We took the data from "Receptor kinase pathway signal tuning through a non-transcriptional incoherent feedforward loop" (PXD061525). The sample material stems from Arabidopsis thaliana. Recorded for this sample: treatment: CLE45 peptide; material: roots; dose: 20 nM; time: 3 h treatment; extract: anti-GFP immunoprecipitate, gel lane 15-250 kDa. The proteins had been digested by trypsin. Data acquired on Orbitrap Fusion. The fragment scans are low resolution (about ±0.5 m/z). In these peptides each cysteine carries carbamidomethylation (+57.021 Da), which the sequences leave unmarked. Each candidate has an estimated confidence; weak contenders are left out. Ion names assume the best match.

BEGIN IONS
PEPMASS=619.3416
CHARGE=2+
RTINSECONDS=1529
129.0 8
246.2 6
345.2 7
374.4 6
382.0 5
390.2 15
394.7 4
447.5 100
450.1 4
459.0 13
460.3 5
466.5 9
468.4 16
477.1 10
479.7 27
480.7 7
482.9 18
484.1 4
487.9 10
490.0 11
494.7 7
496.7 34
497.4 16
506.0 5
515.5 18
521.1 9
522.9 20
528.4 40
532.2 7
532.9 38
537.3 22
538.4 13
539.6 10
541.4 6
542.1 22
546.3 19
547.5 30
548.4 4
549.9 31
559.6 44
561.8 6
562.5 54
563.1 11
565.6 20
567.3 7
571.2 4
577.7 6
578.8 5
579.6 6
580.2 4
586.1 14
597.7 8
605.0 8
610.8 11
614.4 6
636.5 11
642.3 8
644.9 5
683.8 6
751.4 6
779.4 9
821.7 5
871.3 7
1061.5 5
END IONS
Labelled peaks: 246.2 is y2 +VK, 345.2 is y3 +V, 459.0 is y4 +N, 477.1 is y9²⁺, 541.4 is y10²⁺ +Q, 571.2 is b5, 642.3 is b6 +A, 779.4 is b7 +H, 390.2 is b7²⁺, 447.5 is b8²⁺ +N, 496.7 is b9²⁺ +V, 546.3 is b10²⁺ +V, 468.4 is y9-H2O²⁺, 614.4 is a6, 751.4 is a7, 129.0 is a1 or y1-H2O
Peptide candidates:
1. RQSQAAHNVVK (98%)
PTMs: none | Calculated monoisotopic mass: 1236.6687 Da | Share of listed intensity explained: 29% | Bond coverage: 8 of 10 | Neutral mass: 1236.669 Da